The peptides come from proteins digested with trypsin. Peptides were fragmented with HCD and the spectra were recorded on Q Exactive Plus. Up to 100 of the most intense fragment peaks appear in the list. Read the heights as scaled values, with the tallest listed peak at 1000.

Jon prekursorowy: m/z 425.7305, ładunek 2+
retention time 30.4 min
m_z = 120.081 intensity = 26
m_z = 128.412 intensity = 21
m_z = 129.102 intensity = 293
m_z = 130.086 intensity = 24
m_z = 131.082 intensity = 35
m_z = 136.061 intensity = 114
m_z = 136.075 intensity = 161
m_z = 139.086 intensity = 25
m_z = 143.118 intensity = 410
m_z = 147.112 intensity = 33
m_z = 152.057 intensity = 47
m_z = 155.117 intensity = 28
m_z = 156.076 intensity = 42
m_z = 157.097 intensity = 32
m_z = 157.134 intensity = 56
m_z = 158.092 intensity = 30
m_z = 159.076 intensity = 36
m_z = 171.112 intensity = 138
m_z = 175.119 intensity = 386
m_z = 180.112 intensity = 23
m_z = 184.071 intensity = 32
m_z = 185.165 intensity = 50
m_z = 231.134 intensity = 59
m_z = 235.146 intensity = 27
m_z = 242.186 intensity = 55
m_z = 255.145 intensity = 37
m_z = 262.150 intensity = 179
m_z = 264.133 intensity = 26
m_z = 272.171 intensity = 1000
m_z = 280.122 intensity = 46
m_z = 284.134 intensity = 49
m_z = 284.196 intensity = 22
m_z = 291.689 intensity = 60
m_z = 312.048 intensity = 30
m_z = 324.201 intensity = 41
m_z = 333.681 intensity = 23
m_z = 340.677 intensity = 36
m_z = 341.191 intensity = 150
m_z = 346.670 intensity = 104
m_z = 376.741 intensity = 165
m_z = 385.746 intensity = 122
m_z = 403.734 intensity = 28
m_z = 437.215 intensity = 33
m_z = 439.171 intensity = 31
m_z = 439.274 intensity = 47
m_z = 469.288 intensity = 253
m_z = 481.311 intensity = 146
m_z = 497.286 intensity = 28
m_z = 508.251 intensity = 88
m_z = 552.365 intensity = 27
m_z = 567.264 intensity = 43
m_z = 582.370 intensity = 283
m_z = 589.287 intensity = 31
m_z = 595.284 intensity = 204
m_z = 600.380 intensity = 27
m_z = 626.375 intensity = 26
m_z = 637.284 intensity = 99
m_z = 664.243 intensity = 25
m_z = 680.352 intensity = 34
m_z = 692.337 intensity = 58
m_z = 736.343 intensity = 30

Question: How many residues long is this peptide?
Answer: Residue count: 7.

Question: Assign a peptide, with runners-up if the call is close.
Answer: {"GLLKS(+79.97)PR": 0.99}

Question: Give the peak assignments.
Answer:
mz,ion
143.118,a_2
158.092,y_1-NH3
171.112,b_2
175.119,y_1
235.146,y_4-H3PO4++
242.186,internal LK
255.145,y_2-NH3
272.171,y_2
284.134,y_4++
284.196,b_3
291.689,y_5-H3PO4++
340.677,y_5++
341.191,y_3-H3PO4
376.741,precursor-H3PO4++
439.171,y_3
469.288,y_4-H3PO4
481.311,b_5-H3PO4
567.264,y_4
582.370,y_5-H3PO4
680.352,y_5